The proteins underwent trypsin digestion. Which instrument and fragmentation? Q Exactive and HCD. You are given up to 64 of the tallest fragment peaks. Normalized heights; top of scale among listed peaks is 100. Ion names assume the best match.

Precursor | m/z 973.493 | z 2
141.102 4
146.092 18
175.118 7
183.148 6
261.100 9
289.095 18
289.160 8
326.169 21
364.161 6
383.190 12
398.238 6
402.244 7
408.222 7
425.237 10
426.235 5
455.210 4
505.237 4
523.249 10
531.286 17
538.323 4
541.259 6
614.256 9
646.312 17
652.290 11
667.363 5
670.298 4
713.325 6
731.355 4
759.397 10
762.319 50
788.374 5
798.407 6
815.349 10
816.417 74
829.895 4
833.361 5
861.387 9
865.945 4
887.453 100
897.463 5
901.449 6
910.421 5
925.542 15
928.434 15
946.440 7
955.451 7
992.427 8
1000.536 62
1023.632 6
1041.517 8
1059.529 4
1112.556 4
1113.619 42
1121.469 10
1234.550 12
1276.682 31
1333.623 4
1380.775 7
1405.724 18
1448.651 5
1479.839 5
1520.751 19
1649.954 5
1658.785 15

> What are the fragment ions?
175.118 (y1+); 289.160 (y2+); 326.169 (internal PLD); 383.190 (internal GPLD); 398.238 (a5+); 402.244 (y3+); 408.222 (b5-H2O+); 426.235 (b5+); 455.210 (internal PLDE); 523.249 (b6-H2O+); 531.286 (y4+); 541.259 (b6+); 646.312 (y5+); 652.290 (b7-H2O+); 670.298 (b7+); 731.355 (internal PLDEYL); 759.397 (y6+); 798.407 (y7-H2O+); 815.349 (b8-H2O+); 816.417 (y7+); 833.361 (b8+); 865.945 (y15++); 887.453 (y8+); 928.434 (b9-H2O+); 946.440 (b9+); 1000.536 (y9+); 1041.517 (b10-H2O+); 1059.529 (b10+); 1112.556 (b11-H2O+); 1113.619 (y10+); 1276.682 (y11+); 1405.724 (y12+); 1520.751 (y13+)

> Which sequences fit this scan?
{"GTGPLDEYLIAGLDEINR": "confident, 99%"}